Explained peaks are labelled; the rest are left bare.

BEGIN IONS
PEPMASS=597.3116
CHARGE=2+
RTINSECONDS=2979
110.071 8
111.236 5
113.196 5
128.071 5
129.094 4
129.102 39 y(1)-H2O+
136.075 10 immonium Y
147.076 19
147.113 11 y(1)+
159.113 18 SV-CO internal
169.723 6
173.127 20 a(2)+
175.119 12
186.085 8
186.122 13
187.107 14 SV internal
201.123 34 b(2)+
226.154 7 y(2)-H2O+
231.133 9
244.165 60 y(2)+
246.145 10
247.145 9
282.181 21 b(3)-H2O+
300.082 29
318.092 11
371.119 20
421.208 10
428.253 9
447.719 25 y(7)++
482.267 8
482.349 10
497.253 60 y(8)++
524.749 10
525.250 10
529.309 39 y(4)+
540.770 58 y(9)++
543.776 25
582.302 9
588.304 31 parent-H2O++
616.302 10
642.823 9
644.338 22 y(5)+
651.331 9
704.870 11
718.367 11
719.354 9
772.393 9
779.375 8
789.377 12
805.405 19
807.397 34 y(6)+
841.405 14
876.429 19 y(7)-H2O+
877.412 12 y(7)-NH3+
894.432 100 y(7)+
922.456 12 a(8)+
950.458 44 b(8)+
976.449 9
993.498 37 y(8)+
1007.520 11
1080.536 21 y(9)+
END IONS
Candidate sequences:
- LSVSYDREPK - very strong, 99%
Protein match: Cell wall-binding repeat protein (CLOSTASPAR_05622, C0D8M3)
Protein positions: 43-52
Protein's organism: [Clostridium] asparagiforme
Measured neutral mass: 1192.609 Da
Residues whose order the peaks leave open: R7-E8

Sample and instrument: Sample details: material: cell lysate; treatment: vehicle (DMSO); time: 4 h. Digestion protease: trypsin. Mass spectrometer used: Orbitrap Fusion.